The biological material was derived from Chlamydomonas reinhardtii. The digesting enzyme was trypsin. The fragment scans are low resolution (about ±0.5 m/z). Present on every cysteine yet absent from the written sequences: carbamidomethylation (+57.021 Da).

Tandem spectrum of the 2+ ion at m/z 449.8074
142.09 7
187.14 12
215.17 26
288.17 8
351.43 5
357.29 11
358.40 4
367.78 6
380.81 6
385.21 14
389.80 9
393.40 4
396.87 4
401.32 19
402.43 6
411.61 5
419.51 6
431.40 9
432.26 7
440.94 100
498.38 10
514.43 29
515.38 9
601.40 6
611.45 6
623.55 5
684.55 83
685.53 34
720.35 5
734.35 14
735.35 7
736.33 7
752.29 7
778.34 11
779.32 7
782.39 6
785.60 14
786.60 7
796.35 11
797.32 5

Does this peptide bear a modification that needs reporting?
No.

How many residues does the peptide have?
Residues: 8.

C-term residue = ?
Arginine, R.

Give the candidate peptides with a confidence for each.
ITGLLLLR (confidence 0.99)

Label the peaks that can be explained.
288.17  y(2)
401.32  y(3)
514.43  y(4)
684.55  y(6)
785.60  y(7)
393.40  y(7)(2+)
215.17  b(2)
385.21  b(4)
498.38  b(5)
611.45  b(6)
187.14  a(2)
357.29  a(4)
440.94  precursor-H2O(2+)
402.43  y(3) isotope
515.38  y(4) isotope
685.53  y(6) isotope
786.60  y(7) isotope

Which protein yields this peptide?
Uncharacterized protein (CHLRE_13g578100v5, A0A2K3D060), residues 1200 to 1207.

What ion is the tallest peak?
Ion: precursor-H2O(2+). m/z: 440.94. Corresponds to the whole peptide after loss of water.

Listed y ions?
y2, y3, y4, y6 and y7.

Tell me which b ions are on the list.
b2, b4, b5 and b6.